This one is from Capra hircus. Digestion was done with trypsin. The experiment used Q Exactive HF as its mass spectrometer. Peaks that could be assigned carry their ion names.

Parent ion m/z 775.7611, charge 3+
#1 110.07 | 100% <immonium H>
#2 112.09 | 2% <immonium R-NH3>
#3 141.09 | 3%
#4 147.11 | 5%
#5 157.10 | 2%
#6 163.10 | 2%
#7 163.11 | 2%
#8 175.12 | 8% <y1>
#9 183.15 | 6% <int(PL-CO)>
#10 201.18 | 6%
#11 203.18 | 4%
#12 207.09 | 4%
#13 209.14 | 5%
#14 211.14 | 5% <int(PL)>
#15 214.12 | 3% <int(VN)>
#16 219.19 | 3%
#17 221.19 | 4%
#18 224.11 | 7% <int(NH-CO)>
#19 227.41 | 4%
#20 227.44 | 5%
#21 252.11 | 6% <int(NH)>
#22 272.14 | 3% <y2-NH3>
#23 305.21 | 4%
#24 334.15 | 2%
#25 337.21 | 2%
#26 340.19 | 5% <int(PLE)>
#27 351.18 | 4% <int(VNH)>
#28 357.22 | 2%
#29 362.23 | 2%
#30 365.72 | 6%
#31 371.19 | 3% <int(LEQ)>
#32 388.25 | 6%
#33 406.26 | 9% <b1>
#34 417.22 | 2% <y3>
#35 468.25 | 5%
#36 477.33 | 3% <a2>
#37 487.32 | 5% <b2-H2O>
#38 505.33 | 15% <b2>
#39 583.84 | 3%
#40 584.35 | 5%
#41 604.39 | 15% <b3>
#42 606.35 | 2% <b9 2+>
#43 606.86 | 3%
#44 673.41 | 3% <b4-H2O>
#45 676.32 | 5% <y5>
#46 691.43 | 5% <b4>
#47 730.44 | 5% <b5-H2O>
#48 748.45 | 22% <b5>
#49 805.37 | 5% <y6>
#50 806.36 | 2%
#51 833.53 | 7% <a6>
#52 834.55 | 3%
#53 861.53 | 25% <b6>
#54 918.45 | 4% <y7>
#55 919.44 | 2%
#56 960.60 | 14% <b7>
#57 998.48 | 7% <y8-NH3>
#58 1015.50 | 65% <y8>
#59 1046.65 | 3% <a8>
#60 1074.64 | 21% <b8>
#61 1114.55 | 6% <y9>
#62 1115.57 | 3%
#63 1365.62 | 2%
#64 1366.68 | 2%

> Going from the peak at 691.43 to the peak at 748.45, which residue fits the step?
Difference 57.02, in line with glycine (G) (residue mass 57.02).

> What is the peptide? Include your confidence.
[+304.2054]-TVVSGLVNHVPLEQMQNR
ID confidence: confident, 99%
Runners-up: none close

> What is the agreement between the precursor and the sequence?
Theory gives m/z 775.7599; the error is then +1.6 ppm.

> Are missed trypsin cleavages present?
Zero.